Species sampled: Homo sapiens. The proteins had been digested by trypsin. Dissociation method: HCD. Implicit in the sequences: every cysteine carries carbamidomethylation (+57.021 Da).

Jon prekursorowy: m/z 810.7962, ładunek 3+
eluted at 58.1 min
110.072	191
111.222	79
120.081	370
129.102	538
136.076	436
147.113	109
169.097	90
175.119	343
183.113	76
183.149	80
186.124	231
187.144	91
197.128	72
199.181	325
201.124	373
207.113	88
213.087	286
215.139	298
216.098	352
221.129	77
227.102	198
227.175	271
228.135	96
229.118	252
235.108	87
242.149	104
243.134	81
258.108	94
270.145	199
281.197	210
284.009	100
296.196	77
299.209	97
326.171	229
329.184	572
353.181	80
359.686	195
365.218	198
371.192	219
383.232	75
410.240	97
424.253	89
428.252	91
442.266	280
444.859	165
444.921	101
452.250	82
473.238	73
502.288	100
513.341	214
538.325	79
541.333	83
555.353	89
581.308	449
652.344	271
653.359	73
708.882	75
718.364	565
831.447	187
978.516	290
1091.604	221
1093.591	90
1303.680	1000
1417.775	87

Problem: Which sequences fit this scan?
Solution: {"GKLTIITSSLIPDIFIHGFTTR": "99%"}

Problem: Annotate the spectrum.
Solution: y1+ = 175.119, y5+ = 581.308, y6+ = 718.364, y6++ = 359.686, y7+ = 831.447, y8+ = 978.516, y9+ = 1091.604, y11+ = 1303.680, y11++ = 652.344, y12++ = 708.882, b2+ = 186.124, b3+ = 299.209, b5+ = 513.341, b2-NH3+ = 169.097, b3-H2O+ = 281.197, b4-NH3+ = 383.232, b9-H2O++ = 442.266, b11-H2O++ = 555.353, internal-SL-H2O = 183.113, internal-LT-CO = 187.144, internal-LT-H2O = 197.128, internal-II-CO = 199.181, internal-SL = 201.124, internal-PD = 213.087, internal-LT = 215.139, internal-II = 227.175, internal-DI = 229.118, internal-IPD = 326.171, internal-PDIF = 473.238, imm H = 110.072, imm F = 120.081

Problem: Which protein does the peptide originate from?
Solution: Purine nucleoside phosphorylase LACC1 (LACC1, Q8IV20), residues 176 to 197.

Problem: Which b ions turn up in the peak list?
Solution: b2, b3 and b5.

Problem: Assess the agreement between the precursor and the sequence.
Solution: theoretical_mz=810.7967; error=-0.6 ppm.